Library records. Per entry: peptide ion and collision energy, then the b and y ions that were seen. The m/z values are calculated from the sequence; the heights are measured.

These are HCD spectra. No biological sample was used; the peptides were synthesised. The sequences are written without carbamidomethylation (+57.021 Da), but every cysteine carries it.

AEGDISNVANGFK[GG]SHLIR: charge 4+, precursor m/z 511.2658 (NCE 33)
175.119  340 [y1+]
201.087  420 [b2+]
258.108  50 [b3+]
288.203  240 [y2+]
313.193  20 [y5++]
373.135  190 [b4+]
401.287  270 [y3+]
434.262  170 [y6++]
486.219  190 [b5+]
507.796  280 [y7++]
536.307  730 [y8++]
538.346  290 [y4+]
557.309  30 [y14+++]
573.251  60 [b6+]
593.328  820 [y9++]
625.378  800 [y5+]
628.847  1000 [y10++]
678.381  190 [y11++]
687.294  300 [b7+]
735.402  160 [y12++]
778.918  250 [y13++]
786.363  140 [b8+]
867.516  350 [y6+]
1014.584  80 [y7+]
1071.606  180 [y8+]
1185.649  50 [y9+]
1256.686  60 [y10+]

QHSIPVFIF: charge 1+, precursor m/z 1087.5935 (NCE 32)
266.125  810 [b2+]
279.170  70 [y2+]
353.157  1000 [b3+]
426.239  80 [y3+]
466.241  260 [b4+]
563.294  50 [b5+]
622.360  350 [y5+]
662.362  70 [b6+]
735.444  40 [y6+]
922.515  30 [b8+]

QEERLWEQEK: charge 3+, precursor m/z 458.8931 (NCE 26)
147.113  270 [y1+]
258.108  110 [b2+]
276.155  170 [y2+]
360.172  70 [y5++]
404.214  230 [y3+]
494.764  450 [y7++]
533.257  1000 [y4+]
559.285  820 [y8++]
614.783  230 [b9++]
623.807  500 [y9++]
656.336  800 [b5+]
719.336  480 [y5+]
832.420  90 [y6+]
842.416  30 [b6+]
971.458  40 [b7+]

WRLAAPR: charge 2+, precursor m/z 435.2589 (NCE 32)
175.119  320 [y1+]
272.172  90 [y2+]
342.219  140 [y6++]
343.188  180 [b2+]
348.203  10 [b6++]
414.246  370 [y4+]
456.272  40 [b3+]
527.330  1000 [y5+]
598.346  670 [b5+]
695.399  100 [b6+]

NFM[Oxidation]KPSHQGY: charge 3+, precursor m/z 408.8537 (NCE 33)
182.081  780 [y1+]
239.103  240 [y2+]
262.119  30 [b2+]
344.656  80 [y6++]
361.171  60 [b6++]
367.161  190 [y3+]
408.704  130 [y7++]
409.154  30 [b3+]
429.700  120 [b7++]
482.221  300 [y8++]
504.220  240 [y4+]
555.755  100 [y9++]
591.252  170 [y5+]
688.305  1000 [y6+]
816.400  210 [y7+]

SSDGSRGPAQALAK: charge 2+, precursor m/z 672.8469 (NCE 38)
147.113  680 [y1+]
175.071  200 [b2+]
218.150  860 [y2+]
290.098  50 [b3+]
331.234  200 [y3+]
347.120  20 [b4+]
402.271  160 [y4+]
408.186  100 [b9++]
472.215  410 [b10++]
507.734  320 [b11++]
528.301  210 [y11++]
530.330  30 [y5+]
564.276  20 [b12++]
585.815  20 [y12++]
590.253  170 [b6+]
601.367  10 [y6+]
647.274  90 [b7+]
698.420  50 [y7+]
755.441  70 [y8+]
815.364  380 [b9+]
911.542  10 [y9+]
943.423  400 [b10+]
1014.460  1000 [b11+]
1055.596  30 [y11+]
1127.544  330 [b12+]
1198.581  210 [b13+]
1257.655  10 [y13+]

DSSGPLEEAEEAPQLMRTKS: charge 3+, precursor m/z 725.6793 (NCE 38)
106.050  70 [y1+]
203.066  230 [b2+]
234.145  70 [y2+]
335.193  40 [y3+]
347.120  30 [b4+]
480.768  390 [y8++]
491.294  150 [y4+]
516.287  80 [y9++]
580.808  30 [y10++]
622.334  260 [y5+]
645.330  30 [y11++]
680.848  50 [y12++]
686.299  20 [b7+]
735.418  320 [y6+]
745.369  70 [y13++]
809.891  70 [y14++]
863.477  180 [y7+]
866.433  20 [y15++]
914.959  40 [y16++]
960.530  1000 [y8+]
1031.567  300 [y9+]
1160.609  140 [y10+]
1289.652  80 [y11+]
1360.689  50 [y12+]

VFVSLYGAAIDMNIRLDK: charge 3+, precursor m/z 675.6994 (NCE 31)
147.113  100 [y1+]
247.144  1000 [b2+]
262.140  62 [y2+]
346.213  75 [b3+]
375.224  38 [y3+]
433.245  50 [b4+]
445.250  38 [y7++]
502.763  12 [y8++]
531.325  112 [y4+]
559.305  50 [y9++]
594.824  100 [y10++]
630.342  88 [y11++]
644.409  25 [y5+]
658.853  325 [y12++]
740.385  538 [y13++]
758.452  100 [y6+]
796.927  150 [y14++]
840.443  425 [y15++]
889.492  225 [y7+]
889.977  375 [y16++]
963.511  62 [y17++]
1004.519  500 [y8+]
1117.603  262 [y9+]
1188.641  300 [y10+]
1259.678  88 [y11+]
1316.699  300 [y12+]
1479.762  75 [y13+]